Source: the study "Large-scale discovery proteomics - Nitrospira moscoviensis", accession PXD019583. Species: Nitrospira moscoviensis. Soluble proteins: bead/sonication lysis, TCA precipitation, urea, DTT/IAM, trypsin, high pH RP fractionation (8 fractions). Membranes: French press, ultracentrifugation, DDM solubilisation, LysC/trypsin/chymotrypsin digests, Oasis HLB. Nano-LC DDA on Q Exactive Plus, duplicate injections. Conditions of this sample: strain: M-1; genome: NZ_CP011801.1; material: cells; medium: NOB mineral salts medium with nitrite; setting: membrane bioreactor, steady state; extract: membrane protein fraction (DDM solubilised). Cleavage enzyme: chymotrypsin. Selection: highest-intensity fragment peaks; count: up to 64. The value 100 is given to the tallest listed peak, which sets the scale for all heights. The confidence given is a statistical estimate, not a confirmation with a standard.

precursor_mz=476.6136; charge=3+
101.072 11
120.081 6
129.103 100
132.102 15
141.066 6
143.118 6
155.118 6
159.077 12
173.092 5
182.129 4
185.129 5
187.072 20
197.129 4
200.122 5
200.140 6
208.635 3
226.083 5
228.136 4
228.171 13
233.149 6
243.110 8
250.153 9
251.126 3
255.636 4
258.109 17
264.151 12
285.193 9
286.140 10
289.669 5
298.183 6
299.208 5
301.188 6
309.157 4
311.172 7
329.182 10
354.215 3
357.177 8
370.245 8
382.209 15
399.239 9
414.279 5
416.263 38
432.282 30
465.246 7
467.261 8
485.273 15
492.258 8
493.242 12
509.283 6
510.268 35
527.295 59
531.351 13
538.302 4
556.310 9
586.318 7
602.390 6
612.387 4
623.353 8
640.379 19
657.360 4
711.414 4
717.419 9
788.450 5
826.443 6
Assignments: 132.102 = y1, 233.149 = y2, 432.282 = y4, 531.351 = y5, 602.390 = y6, 717.419 = y7, 788.450 = y8, 285.193 = b3, 399.239 = b4, 200.122 = b4^2, 527.295 = b5, 264.151 = b5^2, 640.379 = b6, 711.414 = b7, 826.443 = b8, 382.209 = b4-NH3, 509.283 = b5-H2O, 510.268 = b5-NH3, 255.636 = b5-NH3^2, 623.353 = b6-NH3, 612.387 = a6, 258.109 = int ADA, 286.140 = int DAV, 299.208 = int AVK, 301.188 = int KAT, 357.177 = int ADAV, 370.245 = int AVKA, 101.072 = Imm-Q
Best hit: KGVNQLADAVKATL
Probability: 99%
Monoisotopic mass: 1426.8144 Da | Intensity explained: 48% | Bonds covered: 10 of 13 | From protein: Chaperonin GroEL (groEL, A0A0K2G9S5) | Location: 17-30 | Organism: Nitrospira moscoviensis | Neutral mass: 1426.819 Da